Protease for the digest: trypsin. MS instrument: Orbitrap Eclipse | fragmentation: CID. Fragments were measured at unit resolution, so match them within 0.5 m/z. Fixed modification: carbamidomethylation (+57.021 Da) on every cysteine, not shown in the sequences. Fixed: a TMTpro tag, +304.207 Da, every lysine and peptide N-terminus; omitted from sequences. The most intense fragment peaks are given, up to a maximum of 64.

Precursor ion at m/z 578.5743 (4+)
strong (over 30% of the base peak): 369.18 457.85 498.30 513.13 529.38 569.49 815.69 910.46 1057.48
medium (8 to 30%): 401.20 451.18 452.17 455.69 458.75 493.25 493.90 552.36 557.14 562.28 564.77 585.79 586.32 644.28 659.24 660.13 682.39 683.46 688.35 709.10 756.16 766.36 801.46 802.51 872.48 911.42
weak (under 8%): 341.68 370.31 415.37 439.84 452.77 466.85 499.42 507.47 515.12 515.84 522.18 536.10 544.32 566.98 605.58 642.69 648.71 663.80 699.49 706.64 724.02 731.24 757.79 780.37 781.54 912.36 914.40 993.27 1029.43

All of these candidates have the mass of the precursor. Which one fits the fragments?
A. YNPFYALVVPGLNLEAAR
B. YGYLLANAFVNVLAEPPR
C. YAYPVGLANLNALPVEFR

Best fit: B
Matched b and y ions by option: 1 for A, 12 for B and 2 for C.

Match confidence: 0.99
Identified fragments: y6(2+) at 341.68, y3 at 369.18, y3 M+1 at 370.31, b4(2+) at 401.20, b5(2+) at 457.85, b6(2+) at 493.25, y4 at 498.30, y4 M+1 at 499.42, y5-NH3 at 552.36, y10-H2O(2+) at 562.28, y5 at 569.49, b8(2+) at 585.79, b9(2+) at 659.24, y12(2+) at 663.80, y6 at 682.39, b3 at 688.35, y13(2+) at 699.49, b10(2+) at 709.10, y14(2+) at 756.16, b11(2+) at 766.36, y7 at 781.54, b4 at 801.46, b4 M+1 at 802.51, b12(2+) at 815.69, b13(2+) at 872.48